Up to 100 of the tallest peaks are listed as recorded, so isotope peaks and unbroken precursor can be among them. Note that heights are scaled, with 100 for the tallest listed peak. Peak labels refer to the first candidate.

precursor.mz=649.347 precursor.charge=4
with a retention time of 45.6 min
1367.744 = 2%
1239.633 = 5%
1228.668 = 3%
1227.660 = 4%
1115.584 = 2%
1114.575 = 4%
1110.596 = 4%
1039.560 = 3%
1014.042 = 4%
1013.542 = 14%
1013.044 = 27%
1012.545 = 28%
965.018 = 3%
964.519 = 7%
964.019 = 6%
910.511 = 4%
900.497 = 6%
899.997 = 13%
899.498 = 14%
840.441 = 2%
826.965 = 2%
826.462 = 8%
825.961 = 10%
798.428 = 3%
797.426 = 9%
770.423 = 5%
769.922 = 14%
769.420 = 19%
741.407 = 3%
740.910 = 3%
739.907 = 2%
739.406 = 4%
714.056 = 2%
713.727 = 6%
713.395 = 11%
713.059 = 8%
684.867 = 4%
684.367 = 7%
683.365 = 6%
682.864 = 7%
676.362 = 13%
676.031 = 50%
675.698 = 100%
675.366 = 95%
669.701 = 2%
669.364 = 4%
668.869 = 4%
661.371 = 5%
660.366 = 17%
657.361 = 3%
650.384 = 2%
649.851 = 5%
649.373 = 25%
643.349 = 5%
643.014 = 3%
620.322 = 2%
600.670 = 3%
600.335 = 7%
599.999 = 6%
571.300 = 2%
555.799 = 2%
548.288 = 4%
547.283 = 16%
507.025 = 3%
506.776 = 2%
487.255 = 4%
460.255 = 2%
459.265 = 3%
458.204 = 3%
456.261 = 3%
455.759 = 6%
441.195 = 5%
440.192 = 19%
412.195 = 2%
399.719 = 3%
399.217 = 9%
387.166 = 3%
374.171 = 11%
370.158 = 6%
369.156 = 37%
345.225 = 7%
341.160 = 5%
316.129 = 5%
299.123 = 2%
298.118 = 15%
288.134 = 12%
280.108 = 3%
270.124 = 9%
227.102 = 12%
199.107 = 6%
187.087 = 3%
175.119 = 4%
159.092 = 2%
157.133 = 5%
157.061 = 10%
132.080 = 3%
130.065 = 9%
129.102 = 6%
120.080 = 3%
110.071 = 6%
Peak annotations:
| m/z | ion |
|---|---|
| 175.119 | y1 |
| 345.225 | y3 |
| 460.255 | y4 |
| 547.283 | y5 |
| 660.366 | y6 |
| 797.426 | y7 |
| 399.217 | y7++ |
| 910.511 | y8 |
| 455.759 | y8++ |
| 1039.560 | y9 |
| 1110.596 | y10 |
| 555.799 | y10++ |
| 1239.633 | y11 |
| 620.322 | y11++ |
| 684.367 | y12++ |
| 740.910 | y13++ |
| 769.420 | y14++ |
| 825.961 | y15++ |
| 899.498 | y16++ |
| 599.999 | y16+++ |
| 964.019 | y17++ |
| 643.014 | y17+++ |
| 1012.545 | y18++ |
| 675.366 | y18+++ |
| 713.059 | y19+++ |
| 316.129 | b2 |
| 387.166 | b3 |
| 458.204 | b4 |
| 298.118 | b2-H2O |
| 369.156 | b3-H2O |
| 440.192 | b4-H2O |
| 669.364 | b12-H2O++ |
| 288.134 | a2 |
| 199.107 | int PE-CO |
| 227.102 | int PE |
| 374.171 | int PEF |
| 487.255 | int IPEF |
| 657.361 | int PEFLGL |
| 110.071 | Imm-H |
| 120.080 | Imm-F |
| 159.092 | Imm-W |
| 299.123 | b2-H2O 13C |
| 370.158 | b3-H2O 13C |
| 399.719 | y7++ 13C |
| 441.195 | b4-H2O 13C |
| 456.261 | y8++ 13C |
| 548.288 | y5 13C |
| 600.335 | y16+++ 13C |
| 600.670 | y16+++ 13C2 |
| 643.349 | y17+++ 13C |
| 661.371 | y6 13C |
| 675.698 | y18+++ 13C |
| 676.031 | y18+++ 13C2 |
| 676.362 | y18+++ 13C3 |
| 684.867 | y12++ 13C |
| 713.395 | y19+++ 13C |
| 713.727 | y19+++ 13C2 |
| 714.056 | y19+++ 13C3 |
| 741.407 | y13++ 13C |
| 769.922 | y14++ 13C |
| 770.423 | y14++ 13C2 |
| 798.428 | y7 13C |
| 826.462 | y15++ 13C |
| 826.965 | y15++ 13C2 |
| 899.997 | y16++ 13C |
| 900.497 | y16++ 13C2 |
| 964.519 | y17++ 13C |
| 965.018 | y17++ 13C2 |
| 1013.044 | y18++ 13C |
| 1013.542 | y18++ 13C2 |
| 1014.042 | y18++ 13C3 |
Suggested sequence: EWAAIPEFLGLKEAELHISDAVR - 0.99
Molecular formula: C119H184N30O35 | Monoisotopic mass: 2593.3540 Da | Bonds covered: 20 of 22 | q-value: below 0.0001 | Source protein: Sel1 domain protein repeat-containing protein (Amuc_1976, B2UNS3) | Organism: Akkermansia muciniphila | Precursor neutral mass: 2593.359 Da | Residues whose order the peaks leave open: E1-W2, A21-V22

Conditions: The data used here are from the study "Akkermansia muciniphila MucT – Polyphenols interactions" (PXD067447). Sampled organism(s): Akkermansia muciniphila ATCC BAA-835. Conditions of this sample: strain: MucT (ATCC BAA-835); material: cells; medium: basal medium; treatment: vehicle control; time: 21 h. Digest: trypsin. These are HCD spectra acquired on Orbitrap Exploris 480.